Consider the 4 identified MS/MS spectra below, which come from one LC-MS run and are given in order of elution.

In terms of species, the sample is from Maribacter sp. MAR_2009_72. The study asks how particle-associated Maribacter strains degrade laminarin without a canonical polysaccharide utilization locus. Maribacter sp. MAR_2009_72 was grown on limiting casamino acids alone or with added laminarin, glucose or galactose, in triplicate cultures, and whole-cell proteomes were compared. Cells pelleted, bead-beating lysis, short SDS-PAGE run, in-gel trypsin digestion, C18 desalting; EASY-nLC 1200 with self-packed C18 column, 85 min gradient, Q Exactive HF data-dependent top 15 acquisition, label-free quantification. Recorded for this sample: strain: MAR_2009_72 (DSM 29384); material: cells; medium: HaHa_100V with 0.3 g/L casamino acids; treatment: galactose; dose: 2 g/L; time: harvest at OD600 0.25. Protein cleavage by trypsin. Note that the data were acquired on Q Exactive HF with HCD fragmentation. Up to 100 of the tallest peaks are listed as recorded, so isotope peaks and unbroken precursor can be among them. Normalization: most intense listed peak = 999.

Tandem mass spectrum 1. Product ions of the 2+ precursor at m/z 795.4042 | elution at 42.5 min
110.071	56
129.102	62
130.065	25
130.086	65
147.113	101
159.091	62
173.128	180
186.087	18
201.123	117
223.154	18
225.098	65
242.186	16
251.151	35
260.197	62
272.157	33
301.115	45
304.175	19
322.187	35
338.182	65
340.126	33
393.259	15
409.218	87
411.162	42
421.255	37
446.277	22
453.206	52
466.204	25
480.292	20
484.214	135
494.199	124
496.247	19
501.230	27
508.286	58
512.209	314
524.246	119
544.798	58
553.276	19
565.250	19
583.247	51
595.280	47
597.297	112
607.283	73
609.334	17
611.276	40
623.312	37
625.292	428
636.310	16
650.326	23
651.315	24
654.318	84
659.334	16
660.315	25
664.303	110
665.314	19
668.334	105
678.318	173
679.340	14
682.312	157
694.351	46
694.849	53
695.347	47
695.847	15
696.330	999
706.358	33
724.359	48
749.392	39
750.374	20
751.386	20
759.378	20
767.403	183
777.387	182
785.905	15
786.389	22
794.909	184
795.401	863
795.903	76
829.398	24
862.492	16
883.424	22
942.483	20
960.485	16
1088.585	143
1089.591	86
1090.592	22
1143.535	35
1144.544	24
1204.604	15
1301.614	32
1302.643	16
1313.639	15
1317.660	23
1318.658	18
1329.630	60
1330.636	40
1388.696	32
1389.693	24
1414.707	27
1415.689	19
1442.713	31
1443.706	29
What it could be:
  SIANDPERPYWIK via the M+1 peak, highly likely, 90%
Bonds covered: 10 of 12; Measured neutral mass: 1588.794 Da (M+1 peak)
Peak assignments: 794.91 (precursor^2), 173.13 (a2), 1088.59 (y8), 201.12 (b2), 147.11 (y1), 1089.59 (y8 13C), 130.09 (y1-NH3), 129.10 (y1-H2O), 159.09 (Imm-W), 260.20 (y2), 1329.63 (b11), 544.80 (y8^2), 694.85 (y11^2), 695.35 (y11^2 13C), 301.12 (internal-AND), 1330.64 (b11 13C), 1143.54 (b10), 272.16 (b3), 1388.70 (y11), 1442.71 (b12), 1443.71 (b12 13C), 501.23 (b5), 1414.71 (a12), 829.40 (internal-PERPYW), 1389.69 (y11 13C), 1144.54 (b10 13C), 650.33 (y10-H2O^2), 1317.66 (y10), 446.28 (y3), 1090.59 (y8 13C2), 786.39 (precursor-NH3^2), 883.42 (b8), 751.39 (y12^2), 1318.66 (y10 13C), 609.33 (y4), 659.33 (y10^2), 862.49 (y6), 242.19 (y2-H2O), 695.85 (y11^2 13C2), 785.91 (precursor-H2O^2)

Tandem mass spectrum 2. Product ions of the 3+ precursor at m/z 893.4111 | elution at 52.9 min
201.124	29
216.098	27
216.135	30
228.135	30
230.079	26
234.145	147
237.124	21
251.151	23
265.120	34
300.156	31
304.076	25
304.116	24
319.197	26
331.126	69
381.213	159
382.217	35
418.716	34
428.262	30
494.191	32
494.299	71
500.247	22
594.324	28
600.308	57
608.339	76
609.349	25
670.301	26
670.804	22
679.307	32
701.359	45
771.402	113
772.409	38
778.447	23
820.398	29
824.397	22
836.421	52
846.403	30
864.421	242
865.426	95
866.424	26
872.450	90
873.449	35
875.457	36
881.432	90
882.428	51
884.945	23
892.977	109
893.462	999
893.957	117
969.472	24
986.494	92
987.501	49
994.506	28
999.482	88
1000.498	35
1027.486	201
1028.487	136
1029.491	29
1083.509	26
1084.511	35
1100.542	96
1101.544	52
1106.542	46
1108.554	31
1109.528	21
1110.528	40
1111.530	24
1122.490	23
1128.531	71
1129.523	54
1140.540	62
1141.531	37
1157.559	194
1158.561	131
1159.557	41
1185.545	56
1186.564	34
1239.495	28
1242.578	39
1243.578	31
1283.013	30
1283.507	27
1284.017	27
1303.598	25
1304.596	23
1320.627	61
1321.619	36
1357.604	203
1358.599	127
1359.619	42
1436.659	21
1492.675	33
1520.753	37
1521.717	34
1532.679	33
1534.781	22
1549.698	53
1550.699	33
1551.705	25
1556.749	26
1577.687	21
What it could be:
  LASRGDTYYTGGDYGNNTYNLFSK via the M+1 peak, almost certain, 99%
Bonds covered: 18 of 23; Measured neutral mass: 2677.211 Da (M+1 peak)
Peak assignments: 864.42 (b8), 1357.60 (b13), 1027.49 (b9), 1157.56 (y10), 381.21 (y3), 234.15 (y2), 1028.49 (b9 13C), 1158.56 (y10 13C), 1358.60 (b13 13C), 771.40 (y6), 1100.54 (y9), 865.43 (b8 13C), 986.49 (y8), 872.45 (y7), 608.34 (y5), 1128.53 (b10), 494.30 (y4), 331.13 (internal-TGGD), 1140.54 (y10-NH3), 1320.63 (y11), 600.31 (b6), 1185.55 (b11), 1549.70 (y14), 1101.54 (y9 13C), 836.42 (a8), 987.50 (y8 13C), 701.36 (b7), 1159.56 (y10 13C2), 1110.53 (b10-H2O), 1242.58 (b12), 772.41 (y6 13C), 873.45 (y7 13C), 1084.51 (y9-NH3 13C), 382.22 (y3 13C), 265.12 (internal-TY), 1550.70 (y14 13C), 1492.68 (y13), 1532.68 (y14-NH3), 679.31 (b13^2), 1243.58 (b12 13C), 228.14 (internal-NL), 216.14 (y2-H2O), 846.40 (b8-H2O), 428.26 (b4), 1029.49 (b9 13C2), 216.10 (internal-NT), 230.08 (internal-GGD), 1083.51 (y9-NH3), 670.30 (b13-H2O^2), 866.42 (b8 13C2), 1551.71 (y14 13C2), 1303.60 (y11-NH3), 1111.53 (b10-H2O 13C), 969.47 (y8-NH3), 1304.60 (y11-NH3 13C), 670.80 (b13-H2O^2 13C), 237.12 (internal-TY-CO), 1577.69 (b15)

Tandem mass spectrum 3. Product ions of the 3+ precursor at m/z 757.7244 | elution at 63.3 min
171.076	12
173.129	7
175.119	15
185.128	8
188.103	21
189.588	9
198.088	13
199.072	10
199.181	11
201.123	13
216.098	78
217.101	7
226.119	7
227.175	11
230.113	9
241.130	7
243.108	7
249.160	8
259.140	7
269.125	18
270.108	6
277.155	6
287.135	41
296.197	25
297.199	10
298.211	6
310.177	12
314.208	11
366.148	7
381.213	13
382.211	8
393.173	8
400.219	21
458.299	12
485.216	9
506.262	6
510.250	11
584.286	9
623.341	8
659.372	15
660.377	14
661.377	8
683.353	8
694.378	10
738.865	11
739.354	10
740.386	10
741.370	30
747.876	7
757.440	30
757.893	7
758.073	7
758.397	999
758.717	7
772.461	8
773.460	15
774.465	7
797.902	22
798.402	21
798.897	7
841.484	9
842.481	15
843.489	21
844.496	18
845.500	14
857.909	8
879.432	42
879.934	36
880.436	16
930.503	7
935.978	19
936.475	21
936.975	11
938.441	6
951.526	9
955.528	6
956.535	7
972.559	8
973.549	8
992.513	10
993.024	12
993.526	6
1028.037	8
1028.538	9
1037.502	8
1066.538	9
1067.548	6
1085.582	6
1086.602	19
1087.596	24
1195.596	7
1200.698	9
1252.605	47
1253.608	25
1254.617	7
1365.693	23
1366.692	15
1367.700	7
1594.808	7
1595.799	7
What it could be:
  NTALIYTQLGQ(+0.98)DEKALEAYK via the M+1 peak, highly likely, 90%
Bonds covered: 15 of 19; Measured neutral mass: 2270.151 Da (M+1 peak)
Peak assignments: 216.10 (b2), 1252.61 (y11), 879.43 (y15^2), 287.14 (b3), 879.93 (y15^2 13C), 1253.61 (y11 13C), 1365.69 (y12), 797.90 (y14^2), 400.22 (b4), 798.40 (y14^2 13C), 936.48 (y16^2 13C), 188.10 (a2), 935.98 (y16^2), 269.13 (b3-H2O), 880.44 (y15^2 13C2), 1366.69 (y12 13C), 198.09 (b2-H2O), 381.21 (y3), 310.18 (y2), 510.25 (y4), 199.18 (internal-LI-CO), 227.18 (internal-LI), 936.98 (y16^2 13C2), 738.87 (y13-NH3^2), 992.51 (y17^2), 694.38 (y6), 199.07 (b2-NH3), 1066.54 (y9), 951.53 (y8), 230.11 (internal-TQ), 1028.54 (y18^2 13C), 185.13 (internal-AL), 683.35 (y12^2), 1028.04 (y18^2), 249.16 (internal-IY-CO), 623.34 (y5), 382.21 (b4-H2O), 1195.60 (y10), 798.90 (y14^2 13C2), 1254.62 (y11 13C2), 259.14 (a3), 217.10 (b2 13C), 1595.80 (y14 13C), 1367.70 (y12 13C2), 1594.81 (y14), 277.16 (internal-IY), 1067.55 (y9 13C), 298.21 (internal-ALI), 270.11 (b3-NH3), 506.26 (internal-IYTQ)

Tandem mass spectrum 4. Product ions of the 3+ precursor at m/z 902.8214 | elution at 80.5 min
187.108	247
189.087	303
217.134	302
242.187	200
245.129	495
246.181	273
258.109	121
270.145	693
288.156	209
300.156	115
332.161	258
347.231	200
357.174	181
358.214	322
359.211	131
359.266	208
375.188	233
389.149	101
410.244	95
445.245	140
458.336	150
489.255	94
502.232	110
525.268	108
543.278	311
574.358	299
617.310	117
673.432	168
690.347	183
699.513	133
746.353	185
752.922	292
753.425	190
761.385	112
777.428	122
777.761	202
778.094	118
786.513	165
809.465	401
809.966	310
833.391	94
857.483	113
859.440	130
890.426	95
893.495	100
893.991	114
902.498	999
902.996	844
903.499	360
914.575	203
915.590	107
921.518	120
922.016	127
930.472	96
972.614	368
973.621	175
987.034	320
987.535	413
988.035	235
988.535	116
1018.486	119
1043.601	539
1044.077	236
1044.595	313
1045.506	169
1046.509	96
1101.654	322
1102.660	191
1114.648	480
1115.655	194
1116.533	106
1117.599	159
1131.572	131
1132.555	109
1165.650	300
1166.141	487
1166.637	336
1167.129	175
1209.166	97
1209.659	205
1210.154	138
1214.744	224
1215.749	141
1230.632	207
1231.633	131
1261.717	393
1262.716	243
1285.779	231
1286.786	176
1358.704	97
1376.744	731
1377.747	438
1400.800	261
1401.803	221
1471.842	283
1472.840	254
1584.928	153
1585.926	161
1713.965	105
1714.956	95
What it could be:
  STVSPFIMQELADALEGTDKIVLVK via the M+2 peak, almost certain, 99%
Bonds covered: 18 of 24; Measured neutral mass: 2705.442 Da (M+2 peak)
Peak assignments: 270.15 (b3-H2O), 987.54 (y18^2 13C), 972.61 (y9), 1101.65 (y10), 358.21 (internal-PFI), 987.03 (y18^2), 189.09 (b2), 1165.65 (y21^2), 1471.84 (y14), 246.18 (y2), 1400.80 (y13), 332.16 (internal-SPF), 1472.84 (y14 13C), 988.04 (y18^2 13C2), 375.19 (b4), 1285.78 (y12), 1214.74 (y11), 1401.80 (y13 13C), 288.16 (b3), 359.27 (y3), 1209.66 (y22^2 13C), 1102.66 (y10 13C), 746.35 (internal-PFIMQE), 357.17 (b4-H2O), 1286.79 (y12 13C), 973.62 (y9 13C), 1585.93 (y15 13C), 1584.93 (y15), 458.34 (y4), 1215.75 (y11 13C), 445.25 (internal-SPFI), 1210.15 (y22^2 13C2), 699.51 (y6), 922.02 (y17^2 13C), 258.11 (internal-ADA), 921.52 (y17^2), 617.31 (internal-PFIMQ), 988.54 (y18^2 13C3), 300.16 (internal-LAD), 857.48 (y16^2), 502.23 (internal-IMQE), 915.59 (y8), 1713.97 (y16), 389.15 (internal-MQE), 1209.17 (y22^2), 1714.96 (y16 13C), 489.26 (internal-PFIM)